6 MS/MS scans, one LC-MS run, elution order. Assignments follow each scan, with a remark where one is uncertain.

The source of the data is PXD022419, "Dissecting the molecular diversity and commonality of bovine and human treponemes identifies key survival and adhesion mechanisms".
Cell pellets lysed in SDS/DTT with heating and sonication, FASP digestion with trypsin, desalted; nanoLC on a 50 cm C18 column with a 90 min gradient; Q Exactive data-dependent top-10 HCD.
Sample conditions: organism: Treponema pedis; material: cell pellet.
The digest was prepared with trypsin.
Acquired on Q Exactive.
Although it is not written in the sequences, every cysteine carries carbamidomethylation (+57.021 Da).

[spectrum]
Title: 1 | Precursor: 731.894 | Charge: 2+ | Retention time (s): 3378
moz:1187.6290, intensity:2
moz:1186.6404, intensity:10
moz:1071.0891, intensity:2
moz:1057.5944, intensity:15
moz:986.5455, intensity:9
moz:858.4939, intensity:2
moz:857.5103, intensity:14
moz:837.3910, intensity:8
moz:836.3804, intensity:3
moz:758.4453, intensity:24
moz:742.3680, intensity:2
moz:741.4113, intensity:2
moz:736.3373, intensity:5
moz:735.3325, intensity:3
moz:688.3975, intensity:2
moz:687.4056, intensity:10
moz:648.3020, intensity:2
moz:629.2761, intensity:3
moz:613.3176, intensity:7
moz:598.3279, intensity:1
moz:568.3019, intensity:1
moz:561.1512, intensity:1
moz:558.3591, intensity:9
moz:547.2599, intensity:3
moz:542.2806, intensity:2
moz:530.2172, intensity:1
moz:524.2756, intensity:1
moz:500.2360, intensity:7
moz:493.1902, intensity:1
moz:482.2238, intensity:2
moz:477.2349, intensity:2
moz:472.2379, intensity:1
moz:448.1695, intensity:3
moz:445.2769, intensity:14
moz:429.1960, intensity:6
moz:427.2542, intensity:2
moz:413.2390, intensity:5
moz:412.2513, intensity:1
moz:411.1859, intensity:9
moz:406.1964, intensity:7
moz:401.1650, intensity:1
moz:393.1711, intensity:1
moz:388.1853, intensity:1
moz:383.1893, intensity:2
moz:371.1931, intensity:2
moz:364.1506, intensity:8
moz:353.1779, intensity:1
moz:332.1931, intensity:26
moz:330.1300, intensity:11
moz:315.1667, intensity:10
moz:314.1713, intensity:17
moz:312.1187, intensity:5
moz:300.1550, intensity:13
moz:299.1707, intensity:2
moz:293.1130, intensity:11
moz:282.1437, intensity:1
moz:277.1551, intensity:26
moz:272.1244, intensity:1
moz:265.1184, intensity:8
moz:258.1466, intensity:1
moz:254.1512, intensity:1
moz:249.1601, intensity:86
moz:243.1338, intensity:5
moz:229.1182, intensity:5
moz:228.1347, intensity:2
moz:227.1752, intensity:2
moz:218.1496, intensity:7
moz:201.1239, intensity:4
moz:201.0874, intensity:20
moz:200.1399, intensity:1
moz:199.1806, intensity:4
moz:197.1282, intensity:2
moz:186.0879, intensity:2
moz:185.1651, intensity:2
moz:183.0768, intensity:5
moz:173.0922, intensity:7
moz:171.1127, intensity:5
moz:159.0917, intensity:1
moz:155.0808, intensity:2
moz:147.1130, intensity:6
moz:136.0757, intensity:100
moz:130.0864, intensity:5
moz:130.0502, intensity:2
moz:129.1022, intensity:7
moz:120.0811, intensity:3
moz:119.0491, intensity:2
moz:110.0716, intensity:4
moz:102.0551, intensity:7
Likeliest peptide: LYEAEVAELINAK
Assignment confidence: confident
Alternatives: nothing close
Calculated mass: 1461.7715 Da
Peak labels: 136.08 imm. Y, 249.16 a2, 277.16 b2, 332.19 y3, 758.45 y7, 201.09 internal-EA, 314.17 internal-AEL, 1057.59 y10, 445.28 y4, 857.51 y8, 300.16 internal-AEV, 293.11 internal-YE, 330.13 internal-EAE, 1186.64 y11, 687.41 y6, 315.17 y3-NH3, 558.36 y5, 986.55 y9, 364.15 internal-YEA, 265.12 internal-YE-CO, 129.10 y1-H2O, 102.06 imm. E, 406.20 b3, 218.15 y2, 173.09 internal-EA-CO, 429.20 internal-EAEV, 147.11 y1, 312.12 internal-EAE-H2O, 183.08 internal-EA-H2O, 130.09 y1-NH3, 171.11 internal-VA, 229.12 internal-EV, 413.24 internal-VAEL, 243.13 internal-EL, 201.12 y2-NH3, 199.18 internal-LI-CO, 477.23 b4, 228.13 internal-IN, 741.41 y7-NH3, 186.09 internal-NA, 427.25 internal-AELI, 227.18 internal-LI, 299.17 internal-INA, 371.19 internal-AEVA, 200.14 y2-H2O, 493.19 internal-YEAE, 388.19 b3-H2O, 282.14 internal-AEV-H2O

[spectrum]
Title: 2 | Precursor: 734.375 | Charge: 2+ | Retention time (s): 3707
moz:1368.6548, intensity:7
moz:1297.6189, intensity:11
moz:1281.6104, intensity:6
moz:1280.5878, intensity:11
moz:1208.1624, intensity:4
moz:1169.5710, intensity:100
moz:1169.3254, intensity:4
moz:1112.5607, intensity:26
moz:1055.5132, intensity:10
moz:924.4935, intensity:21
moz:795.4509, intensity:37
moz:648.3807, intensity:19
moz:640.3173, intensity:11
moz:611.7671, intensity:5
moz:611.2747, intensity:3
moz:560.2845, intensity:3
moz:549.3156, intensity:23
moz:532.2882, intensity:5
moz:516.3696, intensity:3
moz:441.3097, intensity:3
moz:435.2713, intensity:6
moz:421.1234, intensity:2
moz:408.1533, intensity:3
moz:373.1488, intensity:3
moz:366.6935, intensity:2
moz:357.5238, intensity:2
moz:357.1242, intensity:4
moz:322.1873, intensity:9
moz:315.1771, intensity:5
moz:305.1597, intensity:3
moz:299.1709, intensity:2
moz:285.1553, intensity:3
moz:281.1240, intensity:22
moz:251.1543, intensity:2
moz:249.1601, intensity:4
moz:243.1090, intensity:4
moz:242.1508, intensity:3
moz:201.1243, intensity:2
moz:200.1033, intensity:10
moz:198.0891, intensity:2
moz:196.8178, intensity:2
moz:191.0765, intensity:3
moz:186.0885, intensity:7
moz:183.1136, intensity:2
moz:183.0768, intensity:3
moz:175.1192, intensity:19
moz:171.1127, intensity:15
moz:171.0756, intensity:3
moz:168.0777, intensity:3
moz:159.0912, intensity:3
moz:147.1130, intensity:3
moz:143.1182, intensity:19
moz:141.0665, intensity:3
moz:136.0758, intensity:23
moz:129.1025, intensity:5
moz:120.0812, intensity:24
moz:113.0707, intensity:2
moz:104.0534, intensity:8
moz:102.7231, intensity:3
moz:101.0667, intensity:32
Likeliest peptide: VAQGGMEFVNLFR
Assignment confidence: confident
Alternatives: nothing close
Calculated mass: 1466.7340 Da
Peak labels: 1169.57 y10, 795.45 y6, 1112.56 y9, 120.08 imm. F, 549.32 y4, 924.49 y7, 143.12 a2, 648.38 y5, 175.12 y1, 171.11 b2, 640.32 y11-H2O 2+, 1297.62 y11, 200.10 internal-AQ, 322.19 y2, 104.05 imm. M, 186.09 internal-QG, 1368.65 y12, 435.27 y3, 532.29 y4-NH3, 243.11 internal-QGG, 305.16 y2-NH3, 299.17 b3

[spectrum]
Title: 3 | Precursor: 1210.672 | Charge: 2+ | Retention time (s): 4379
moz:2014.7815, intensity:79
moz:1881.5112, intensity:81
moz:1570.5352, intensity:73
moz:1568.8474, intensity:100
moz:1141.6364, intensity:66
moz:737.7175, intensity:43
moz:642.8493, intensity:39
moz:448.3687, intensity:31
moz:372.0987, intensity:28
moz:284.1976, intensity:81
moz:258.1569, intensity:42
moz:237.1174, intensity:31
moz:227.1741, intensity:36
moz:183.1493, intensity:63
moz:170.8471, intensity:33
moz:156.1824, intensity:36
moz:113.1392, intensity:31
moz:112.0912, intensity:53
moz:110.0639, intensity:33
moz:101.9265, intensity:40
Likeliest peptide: LLGAPIGTEGIAWNISPLVNATGR
Assignment confidence: tentative
Alternatives: nothing close
Peak labels: 1568.85 y15, 284.20 b3, 1141.64 y11, 227.17 b2

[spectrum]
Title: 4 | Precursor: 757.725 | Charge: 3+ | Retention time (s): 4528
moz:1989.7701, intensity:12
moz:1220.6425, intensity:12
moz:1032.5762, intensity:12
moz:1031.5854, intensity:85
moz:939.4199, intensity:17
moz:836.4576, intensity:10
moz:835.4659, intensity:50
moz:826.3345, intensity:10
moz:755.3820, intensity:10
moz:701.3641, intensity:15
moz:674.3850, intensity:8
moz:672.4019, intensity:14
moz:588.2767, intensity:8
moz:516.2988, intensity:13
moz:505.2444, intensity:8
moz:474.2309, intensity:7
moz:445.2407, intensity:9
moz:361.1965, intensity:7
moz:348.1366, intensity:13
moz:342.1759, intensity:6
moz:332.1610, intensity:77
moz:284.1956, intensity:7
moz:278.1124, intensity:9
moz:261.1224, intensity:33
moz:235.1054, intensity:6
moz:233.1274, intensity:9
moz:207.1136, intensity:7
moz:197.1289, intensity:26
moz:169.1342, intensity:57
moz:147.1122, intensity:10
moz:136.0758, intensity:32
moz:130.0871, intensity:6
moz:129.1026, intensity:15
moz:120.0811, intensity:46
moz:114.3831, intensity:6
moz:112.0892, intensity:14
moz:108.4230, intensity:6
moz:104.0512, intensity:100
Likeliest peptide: FSMEPYALLGMPVYNNLALK
Assignment confidence: fairly confident
Alternatives: nothing close
Calculated mass: 2270.1479 Da
Peak labels: 104.05 imm. M, 1031.59 y9, 332.16 internal-PYA, 169.13 internal-PV-CO, 835.47 y7, 120.08 imm. F, 261.12 internal-PY, 136.08 imm. Y, 197.13 internal-PV, 939.42 b8, 129.10 y1-H2O, 701.36 internal-PVYNNL, 672.40 y6, 348.14 b3-H2O, 516.30 y9 2+, 147.11 y1, 826.33 b7, 233.13 internal-PY-CO, 445.24 internal-PYAL, 278.11 internal-YN, 588.28 internal-PVYNN, 284.20 internal-LLG, 207.11 a2, 474.23 internal-PVYN, 235.11 b2, 130.09 y1-NH3, 342.18 internal-NNL

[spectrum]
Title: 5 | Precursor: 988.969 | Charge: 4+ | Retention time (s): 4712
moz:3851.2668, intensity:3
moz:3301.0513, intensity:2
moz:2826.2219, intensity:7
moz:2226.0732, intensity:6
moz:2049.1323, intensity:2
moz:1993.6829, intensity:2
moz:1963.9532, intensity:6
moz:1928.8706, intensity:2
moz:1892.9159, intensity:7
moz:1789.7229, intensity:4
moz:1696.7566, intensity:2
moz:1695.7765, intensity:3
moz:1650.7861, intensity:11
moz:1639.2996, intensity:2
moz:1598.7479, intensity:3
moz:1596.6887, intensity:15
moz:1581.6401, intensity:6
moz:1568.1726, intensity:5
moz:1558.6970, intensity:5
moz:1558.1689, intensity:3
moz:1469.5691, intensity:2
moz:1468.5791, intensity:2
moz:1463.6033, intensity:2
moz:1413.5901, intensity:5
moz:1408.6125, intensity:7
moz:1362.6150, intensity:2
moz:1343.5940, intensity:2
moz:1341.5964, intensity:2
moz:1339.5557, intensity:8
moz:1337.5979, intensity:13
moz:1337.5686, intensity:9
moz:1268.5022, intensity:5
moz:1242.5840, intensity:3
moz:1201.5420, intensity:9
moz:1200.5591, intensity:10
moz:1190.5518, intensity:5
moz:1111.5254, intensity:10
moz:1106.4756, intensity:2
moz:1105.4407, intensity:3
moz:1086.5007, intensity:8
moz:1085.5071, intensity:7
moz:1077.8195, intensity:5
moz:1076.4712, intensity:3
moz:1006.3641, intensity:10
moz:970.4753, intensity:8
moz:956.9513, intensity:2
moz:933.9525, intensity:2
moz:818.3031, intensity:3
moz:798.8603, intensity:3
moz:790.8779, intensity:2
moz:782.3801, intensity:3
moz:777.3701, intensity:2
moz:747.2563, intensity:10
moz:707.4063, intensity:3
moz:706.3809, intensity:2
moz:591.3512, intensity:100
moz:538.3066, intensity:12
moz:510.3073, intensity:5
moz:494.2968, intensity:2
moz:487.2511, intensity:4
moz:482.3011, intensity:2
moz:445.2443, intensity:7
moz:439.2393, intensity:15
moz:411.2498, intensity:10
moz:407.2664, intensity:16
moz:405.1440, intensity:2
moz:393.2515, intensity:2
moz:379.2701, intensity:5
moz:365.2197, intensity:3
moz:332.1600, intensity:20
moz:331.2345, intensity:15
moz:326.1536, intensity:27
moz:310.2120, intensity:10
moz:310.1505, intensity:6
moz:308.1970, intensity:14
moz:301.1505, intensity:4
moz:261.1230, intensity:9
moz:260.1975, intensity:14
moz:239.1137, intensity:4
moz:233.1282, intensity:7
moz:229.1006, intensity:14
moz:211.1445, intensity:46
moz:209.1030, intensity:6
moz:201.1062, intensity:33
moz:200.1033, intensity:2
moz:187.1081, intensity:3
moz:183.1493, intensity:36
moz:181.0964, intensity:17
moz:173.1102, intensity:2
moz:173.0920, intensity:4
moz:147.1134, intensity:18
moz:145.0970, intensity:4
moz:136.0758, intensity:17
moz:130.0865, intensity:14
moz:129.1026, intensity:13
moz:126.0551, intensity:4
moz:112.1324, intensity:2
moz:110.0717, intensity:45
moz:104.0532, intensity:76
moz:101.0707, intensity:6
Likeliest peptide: MPPLVTAQTGMDVMTHAIEAYVSTAHDDYTDPYALK
Assignment confidence: confident
Alternatives: nothing close
Calculated mass: 3951.8369 Da
Peak labels: 591.35 y5, 104.05 imm. M, 211.14 internal-PL, 110.07 imm. H, 183.15 internal-PL-CO, 201.11 a2, 326.15 b3, 332.16 internal-PYA, 147.11 y1, 136.08 imm. Y, 407.27 internal-PPLV, 331.23 y3, 1596.69 y14, 439.24 b4, 260.20 y2, 308.20 internal-PPL, 229.10 b2, 130.09 y1-NH3, 1337.60 y11, 129.10 y1-H2O, 538.31 b5, 310.21 internal-PLV, 1200.56 y10, 261.12 internal-PY, 970.48 y8, 1086.50 y19 2+, 233.13 internal-PY-CO, 445.24 internal-PYAL, 1085.51 y9, 1408.61 y12, 101.07 imm. Q, 209.10 internal-HA, 310.15 internal-THA, 1190.55 y21 2+, 510.31 a5, 301.15 internal-TAQ, 239.11 internal-TH, 173.09 internal-TA, 145.10 internal-TA-CO, 1242.58 b12, 187.11 internal-VS, 798.86 y14 2+, 1695.78 y15, 405.14 internal-TGMD, 494.30 y4, 200.10 internal-AQ, 706.38 y6, 956.95 y17-NH3 2+

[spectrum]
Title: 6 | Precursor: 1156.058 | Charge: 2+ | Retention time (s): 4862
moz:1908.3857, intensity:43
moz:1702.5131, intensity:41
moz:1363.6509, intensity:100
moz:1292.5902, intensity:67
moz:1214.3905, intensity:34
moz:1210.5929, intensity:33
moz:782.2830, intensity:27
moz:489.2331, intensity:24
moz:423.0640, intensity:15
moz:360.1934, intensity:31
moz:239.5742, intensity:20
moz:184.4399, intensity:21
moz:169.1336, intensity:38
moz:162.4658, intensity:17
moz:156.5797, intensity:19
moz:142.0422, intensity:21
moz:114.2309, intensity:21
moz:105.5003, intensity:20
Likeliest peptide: AGSPVYEMLASGVEEAVNFANR
Assignment confidence: tentative
Alternatives: nothing close
Peak labels: 1363.65 y13, 360.19 y3, 489.23 internal-PVYE